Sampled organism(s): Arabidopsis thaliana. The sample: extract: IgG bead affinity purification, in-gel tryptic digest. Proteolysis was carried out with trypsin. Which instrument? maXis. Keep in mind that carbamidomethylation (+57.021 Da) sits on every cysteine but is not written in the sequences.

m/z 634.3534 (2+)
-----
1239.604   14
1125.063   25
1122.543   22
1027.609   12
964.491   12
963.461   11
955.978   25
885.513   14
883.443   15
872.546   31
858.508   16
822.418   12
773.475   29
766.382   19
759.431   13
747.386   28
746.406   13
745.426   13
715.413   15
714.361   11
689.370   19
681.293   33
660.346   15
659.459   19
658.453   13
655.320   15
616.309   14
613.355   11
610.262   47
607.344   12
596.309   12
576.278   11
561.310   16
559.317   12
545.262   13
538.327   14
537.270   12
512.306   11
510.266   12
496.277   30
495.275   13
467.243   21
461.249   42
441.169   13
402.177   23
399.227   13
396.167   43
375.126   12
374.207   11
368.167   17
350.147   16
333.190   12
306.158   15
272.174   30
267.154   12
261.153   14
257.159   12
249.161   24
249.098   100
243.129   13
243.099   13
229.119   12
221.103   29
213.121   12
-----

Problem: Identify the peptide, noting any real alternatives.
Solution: [Gln->pyro-Glu]-QHFVDALLTLK
Probability: 0.99

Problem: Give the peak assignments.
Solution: y6 at 658.453, y7 at 773.475, y8 at 872.546, b2 at 249.098, b3 at 396.167, b5 at 610.262, b6 at 681.293, b10(2+) at 561.310, a2 at 221.103, a3 at 368.167, VDAL internal at 399.227

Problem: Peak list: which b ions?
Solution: b2, b3, b5, b6 and b10.